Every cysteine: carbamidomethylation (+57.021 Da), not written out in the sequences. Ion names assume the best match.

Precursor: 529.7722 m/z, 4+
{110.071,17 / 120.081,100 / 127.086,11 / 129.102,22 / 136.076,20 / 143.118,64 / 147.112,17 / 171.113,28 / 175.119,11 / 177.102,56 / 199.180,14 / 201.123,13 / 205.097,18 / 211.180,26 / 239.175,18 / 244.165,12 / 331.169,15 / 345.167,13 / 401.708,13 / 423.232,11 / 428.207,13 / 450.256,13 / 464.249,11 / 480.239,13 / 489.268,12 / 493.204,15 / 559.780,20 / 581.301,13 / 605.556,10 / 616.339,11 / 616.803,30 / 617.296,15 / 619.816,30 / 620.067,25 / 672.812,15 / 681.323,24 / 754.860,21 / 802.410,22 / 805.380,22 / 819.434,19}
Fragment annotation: no ion series assigned
Assignment: unidentified
Neutral mass: 2115.060 Da

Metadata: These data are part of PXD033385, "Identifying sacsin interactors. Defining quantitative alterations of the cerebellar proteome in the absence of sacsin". Organisms in this study: Homo sapiens and Mus musculus. Sample conditions: strain: C57BL/6; material: cerebellum; genotype: Sacs knockout; extract: whole tissue lysate (8 M urea); method: Orbitrap Exploris 480. The digesting enzyme was trypsin. How were the ions fragmented? By HCD.